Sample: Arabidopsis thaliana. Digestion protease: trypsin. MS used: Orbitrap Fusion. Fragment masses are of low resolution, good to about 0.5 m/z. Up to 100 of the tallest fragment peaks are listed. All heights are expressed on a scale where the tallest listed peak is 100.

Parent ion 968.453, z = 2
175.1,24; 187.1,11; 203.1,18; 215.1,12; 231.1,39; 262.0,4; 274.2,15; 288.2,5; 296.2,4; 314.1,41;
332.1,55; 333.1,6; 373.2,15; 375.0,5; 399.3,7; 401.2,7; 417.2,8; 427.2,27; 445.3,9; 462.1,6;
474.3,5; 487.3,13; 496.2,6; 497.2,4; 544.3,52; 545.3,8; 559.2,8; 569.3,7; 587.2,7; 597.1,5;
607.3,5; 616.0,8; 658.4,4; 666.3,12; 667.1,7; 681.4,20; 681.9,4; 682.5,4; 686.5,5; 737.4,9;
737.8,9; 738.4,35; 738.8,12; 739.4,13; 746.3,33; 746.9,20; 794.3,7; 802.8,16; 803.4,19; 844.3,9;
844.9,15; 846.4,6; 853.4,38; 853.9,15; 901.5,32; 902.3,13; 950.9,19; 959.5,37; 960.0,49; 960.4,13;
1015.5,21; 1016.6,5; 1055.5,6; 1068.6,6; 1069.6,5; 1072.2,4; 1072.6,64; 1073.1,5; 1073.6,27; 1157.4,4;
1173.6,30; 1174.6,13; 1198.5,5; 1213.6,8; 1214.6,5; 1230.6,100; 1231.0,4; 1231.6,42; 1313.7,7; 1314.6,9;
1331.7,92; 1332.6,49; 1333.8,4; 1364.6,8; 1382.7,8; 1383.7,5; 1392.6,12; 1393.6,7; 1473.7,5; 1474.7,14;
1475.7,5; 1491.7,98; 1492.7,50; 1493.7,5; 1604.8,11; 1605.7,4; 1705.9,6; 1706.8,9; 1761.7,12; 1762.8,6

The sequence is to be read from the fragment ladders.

Precursor: m/z 968.453; charge: 2+; neutral mass: 1934.891 Da.

Series: y; read from: C-terminus; start: water plus a proton (19.018):
y1 175.1: +156.1 = R
y2 274.2: +99.1 = V
y3 373.2: +99.0 = V
y4 487.3: +114.1 = N
y5 544.3: +57.0 = G
y6 681.4: +137.1 = H
y7 738.4: +57.0 = G
y8 901.5: +163.1 = Y
y9 1015.5: +114.0 = N
y10 1072.6: +57.1 = G
y11 1173.6: +101.0 = T
y12 1230.6: +57.0 = G
y13 1331.7: +101.1 = T
y14 1491.7: +160.0 = C(+57.02)
y15 1604.8: +113.1 = L/I
y16 1705.9: +101.1 = T
Step from the last y ion to MH+: 230.0 = a gap, perhaps D + D, or E + T, or M + V

From a start of one proton (1.007), the b ions read from the N-terminal end:
b2 231.1: +230.1 = a gap, perhaps D + D, or E + T, or M + V
b3 332.1: +101.0 = T
b4 445.3: +113.2 = L/I
b ion 1198.5: +753.2 = residues not identified by this step
b ion 1392.6: +194.1 = a gap, perhaps G + H, or P + P
b ion 1761.7: +369.1 = residues not identified by this step
Mass difference, last b ion to MH+ minus H2O: 156.2 = R

So far the sequence reads (230.1 Da)TLC(+57.02)TGTGNYGHGNVVR, with masses in place of the unread parts. L stands for leucine or isoleucine, which have the same mass.

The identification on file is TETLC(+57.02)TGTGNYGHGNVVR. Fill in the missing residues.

TE weighs 230.090, for the gap of 230.1.
Calculated mass 1934.890 Da; observed 1934.891 Da.

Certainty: confident, 99%
Peak annotations: y12 = 1230.6, y14 = 1491.7, y13 = 1331.7, y10 = 1072.6, b3 = 332.1, y5 = 544.3, y14 M+1 = 1492.7, y13 M+1 = 1332.6, b3-H2O = 314.1, b2 = 231.1, y16^2 = 853.4, precursor-H2O^2 = 959.5, y7 = 738.4, y14^2 = 746.3, y8 = 901.5, y11 = 1173.6, b4-H2O = 427.2, y1 = 175.1, y9 = 1015.5, y6 = 681.4, a2 = 203.1, y15^2 = 802.8, y2 = 274.2, y3 = 373.2, y14-NH3 = 1474.7, y11 M+1 = 1174.6, y4 = 487.3, y13^2 = 666.3, b13 = 1392.6, b17 = 1761.7, y15 = 1604.8, y13-NH3 = 1314.6, y14-H2O^2 = 737.4, b4 = 445.3, y12-NH3 = 1213.6, a13 = 1364.6, y12^2 = 616.0, y5 M+1 = 545.3, a4 = 417.2, b13 M+1 = 1393.6, y13-H2O = 1313.7, b17 M+1 = 1762.8, y10-NH3 = 1055.5, y16 = 1705.9, b8-H2O = 846.4, y12-NH3 M+1 = 1214.6, b11 = 1198.5, y9 M+1 = 1016.6, y14-NH3 M+1 = 1475.7, y14-H2O = 1473.7, y15 M+1 = 1605.7